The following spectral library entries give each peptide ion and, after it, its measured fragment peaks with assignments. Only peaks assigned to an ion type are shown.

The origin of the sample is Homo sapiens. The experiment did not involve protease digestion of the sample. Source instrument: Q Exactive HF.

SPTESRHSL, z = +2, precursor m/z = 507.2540
84.045	139	Imm-E-H2O
86.097	381	Imm-L/I
110.072	232	Imm-H
132.102	208	y(1)+
157.097	375	a(2)+
185.092	229	b(2)+
201.124	73	y(2)-H2O+
219.134	300	y(2)+
441.706	79	b(8)++
599.328	289	y(5)+
728.368	263	y(6)+
795.378	290	b(7)+
811.409	285	y(7)-H2O+
829.417	413	y(7)+
926.471	852	y(8)+
1013.505	999	precursor+
Est. probability: 99%

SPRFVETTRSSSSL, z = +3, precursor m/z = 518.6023
120.082	18	Imm-F
132.102	212	y(1)+
201.124	19	y(2)-H2O+
219.134	108	y(2)+
488.261	27	b(4)+
559.338	102	a(5)+
587.333	52	b(5)+
716.375	76	b(6)+
737.380	32	y(7)+
838.430	62	y(8)+
967.472	20	y(9)+
1074.571	43	b(9)+
1230.623	33	b(11)-H2O+
1248.638	91	b(11)+
1307.672	340	a(12)+
1317.658	297	b(12)-H2O+
1335.669	317	b(12)+
1394.704	999	a(13)+
1404.688	541	b(13)-H2O+
1422.700	688	b(13)+
Est. probability: 99%

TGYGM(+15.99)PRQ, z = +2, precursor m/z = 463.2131
70.066	646	Imm-P
74.061	303	a(1)+
84.045	78	Imm-Q-NH3
131.082	168	a(2)+
136.076	999	Imm-Y
159.076	155	b(2)+
383.202	40	y(3)-NH3+
400.230	350	y(3)+
483.268	46	y(4)-CH4SO+
540.289	370	y(5)-CH4SO+
547.258	62	y(4)+
604.288	570	y(5)+
703.347	64	y(6)-CH4SO+
760.374	59	y(7)-CH4SO+
767.343	64	y(6)+
Est. probability: 98%